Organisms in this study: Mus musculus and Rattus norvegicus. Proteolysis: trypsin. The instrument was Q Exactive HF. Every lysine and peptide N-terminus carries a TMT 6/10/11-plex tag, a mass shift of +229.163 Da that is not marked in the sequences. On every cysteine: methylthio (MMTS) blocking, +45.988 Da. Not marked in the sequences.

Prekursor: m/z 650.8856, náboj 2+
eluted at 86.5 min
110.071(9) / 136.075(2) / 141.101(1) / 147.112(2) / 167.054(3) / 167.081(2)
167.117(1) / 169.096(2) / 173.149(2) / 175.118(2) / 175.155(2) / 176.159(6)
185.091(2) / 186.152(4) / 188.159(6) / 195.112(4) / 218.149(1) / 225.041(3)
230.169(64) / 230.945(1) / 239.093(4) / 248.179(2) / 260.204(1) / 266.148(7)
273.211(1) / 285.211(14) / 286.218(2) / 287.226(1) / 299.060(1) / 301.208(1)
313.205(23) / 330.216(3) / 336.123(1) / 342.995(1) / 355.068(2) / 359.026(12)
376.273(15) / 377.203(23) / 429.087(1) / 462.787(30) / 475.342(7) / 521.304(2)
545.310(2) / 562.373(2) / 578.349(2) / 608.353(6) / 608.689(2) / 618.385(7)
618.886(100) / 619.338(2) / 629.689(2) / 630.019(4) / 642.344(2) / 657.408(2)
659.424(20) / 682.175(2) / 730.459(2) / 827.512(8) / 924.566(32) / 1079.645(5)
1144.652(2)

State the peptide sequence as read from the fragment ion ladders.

At charge 2+, a precursor m/z of 650.8856 gives a neutral mass of 1299.757 Da.

y ladder from the C-terminus, baseline water + proton = 19.018:
y1 376.273: +357.255 = K(+229.16)
y2 475.342: +99.069 = V
y3 562.373: +87.031 = S
y4 659.424: +97.051 = P
y5 730.459: +71.035 = A
y6 827.512: +97.053 = P
y7 924.566: +97.054 = P
Remaining mass between the last y ion and MH+: 376.20 = M(+15.99) with the terminal +229.16

b series, read from the N-terminus, beginning at a proton (1.007):
b1 377.203: +376.196 = M(+15.99) with the terminal +229.16
b ion 642.344: +265.141 = an unresolved gap

It matches M[Oxidation]PPAPSVK, which is 1299.763 Da by calculation.

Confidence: secure, 99%
Interpreted peaks:
230.169: tag ion
266.148: int PPA
330.216: y4(2+)
376.273: y1
377.203: b1
462.787: y7(2+)
475.342: y2
562.373: y3
578.349: b4-CH4SO
618.886: prec-CH4SO(2+)
642.344: b4
659.424: y4
730.459: y5
827.512: y6
924.566: y7